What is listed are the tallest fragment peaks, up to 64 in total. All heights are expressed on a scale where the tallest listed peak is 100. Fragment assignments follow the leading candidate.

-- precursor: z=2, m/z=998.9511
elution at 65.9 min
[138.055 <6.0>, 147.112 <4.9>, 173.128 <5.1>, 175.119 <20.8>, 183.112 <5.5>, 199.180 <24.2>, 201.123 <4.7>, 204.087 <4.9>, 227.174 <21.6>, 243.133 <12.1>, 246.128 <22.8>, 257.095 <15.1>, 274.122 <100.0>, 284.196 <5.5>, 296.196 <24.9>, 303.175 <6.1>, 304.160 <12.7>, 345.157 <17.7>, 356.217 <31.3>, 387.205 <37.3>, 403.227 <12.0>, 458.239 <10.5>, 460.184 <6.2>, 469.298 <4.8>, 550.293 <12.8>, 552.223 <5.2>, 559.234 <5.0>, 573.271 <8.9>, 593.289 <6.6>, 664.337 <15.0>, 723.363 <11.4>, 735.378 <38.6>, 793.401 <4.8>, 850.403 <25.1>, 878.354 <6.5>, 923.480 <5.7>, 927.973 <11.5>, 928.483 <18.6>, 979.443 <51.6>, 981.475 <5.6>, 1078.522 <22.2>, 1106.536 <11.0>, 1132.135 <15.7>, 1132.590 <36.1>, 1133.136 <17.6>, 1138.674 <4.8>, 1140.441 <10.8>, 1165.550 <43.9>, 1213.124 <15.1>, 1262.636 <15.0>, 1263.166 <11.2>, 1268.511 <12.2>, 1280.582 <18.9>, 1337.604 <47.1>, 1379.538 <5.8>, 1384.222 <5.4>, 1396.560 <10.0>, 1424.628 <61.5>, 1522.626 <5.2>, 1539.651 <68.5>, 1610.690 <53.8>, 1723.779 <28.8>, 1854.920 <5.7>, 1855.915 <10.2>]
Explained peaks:
- 175.119: y1 +R
- 304.160: y2 +E
- 403.227: y3 +V
- 550.293: y4 +F
- 664.337: y5 +N
- 735.378: y6 +A
- 850.403: y7 +D
- 979.443: y8 +E
- 1078.522: y9 +V
- 1165.550: y10 +S
- 1280.582: y11 +D
- 1337.604: y12 +G
- 1424.628: y13 +S
- 1539.651: y14 +D
- 1610.690: y15 +A
- 1723.779: y16 +L
- 274.122: b2 +LC(cam)
- 387.205: b3 +L
- 458.239: b4 +A
- 573.271: b5 +D
- 1522.626: y14-17
- 246.128: a2
- 345.157: internal-C(cam)LA
- 460.184: internal-C(cam)LAD
Putative peptide: LC(cam)LADSGDSVEDANFVER (very strong, 99%)
PTMs: carbamidomethylation on C2; Formula: C82H129N23O33S; Precursor error: +1.6 ppm; Cleavages seen: 16 of 17; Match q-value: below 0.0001; From protein: leucine--tRNA ligase (A0A7M7Q8K4); Protein positions: 746-763; Observed mass: 1995.888 Da; Order not shown by the fragments: L1-C2

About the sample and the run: The sample is from Nasonia vitripennis. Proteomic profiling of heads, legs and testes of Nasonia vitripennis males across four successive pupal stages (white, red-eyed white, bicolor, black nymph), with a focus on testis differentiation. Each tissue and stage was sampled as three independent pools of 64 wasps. Proteolytic enzyme: trypsin. Instrument of acquisition: Q Exactive HF.